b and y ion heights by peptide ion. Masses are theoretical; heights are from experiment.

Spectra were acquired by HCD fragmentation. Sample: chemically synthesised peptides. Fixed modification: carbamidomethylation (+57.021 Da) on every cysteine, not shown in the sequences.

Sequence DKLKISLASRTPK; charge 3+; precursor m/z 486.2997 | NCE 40
147.113 61 y1
173.110 2 y3^2
244.129 39 b2
244.166 28 y2
294.677 2 y5^2
299.700 3 b5^2
330.195 8 y6^2
343.216 2 b6^2
345.213 5 y3
357.213 38 b3
386.737 8 y7^2
430.253 15 y8^2
486.795 14 y9^2
501.314 7 y4
550.843 30 y10^2
556.843 5 b10^2
588.346 62 y5
598.392 7 b5
607.385 21 y11^2
659.383 100 y6
685.424 10 b6
772.468 26 y7
798.508 2 b7
859.500 75 y8
972.584 36 y9

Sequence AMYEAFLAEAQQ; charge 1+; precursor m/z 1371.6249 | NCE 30
147.076 19 y1
203.085 9 b2
275.135 25 y2
346.172 15 y3
366.148 26 b3
475.215 10 y4
495.191 69 b4
546.252 10 y5
566.228 77 b5
713.296 100 b6
826.380 48 b7
897.417 35 b8
1026.460 12 b9

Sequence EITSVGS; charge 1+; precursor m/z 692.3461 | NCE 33
163.071 13 y2
243.134 100 b2
262.140 15 y3
344.182 33 b3
431.214 12 b4
450.219 11 y5

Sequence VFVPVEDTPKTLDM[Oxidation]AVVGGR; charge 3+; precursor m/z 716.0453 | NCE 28
247.144 61 b2
289.162 3 y3
346.213 7 b3
388.230 6 y4
487.299 2 y5
558.336 2 y6
630.342 7 y12^2
680.866 5 y13^2
705.371 5 y7
738.380 4 y14^2
802.901 17 y15^2
852.435 8 y16^2
900.962 100 y17^2
933.482 1 y9
950.496 17 y18^2
1024.030 3 y19^2
1034.530 3 y10
1259.678 4 y12

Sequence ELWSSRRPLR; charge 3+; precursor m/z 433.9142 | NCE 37
175.119 100 y1
243.134 8 b2
271.182 14 y4^2
288.203 6 y2
349.233 3 y5^2
385.256 72 y3
392.749 8 y6^2
436.265 28 y7^2
458.243 11 b7^2
529.304 61 y8^2
541.357 6 y4
563.312 8 b9^2
585.846 11 y9^2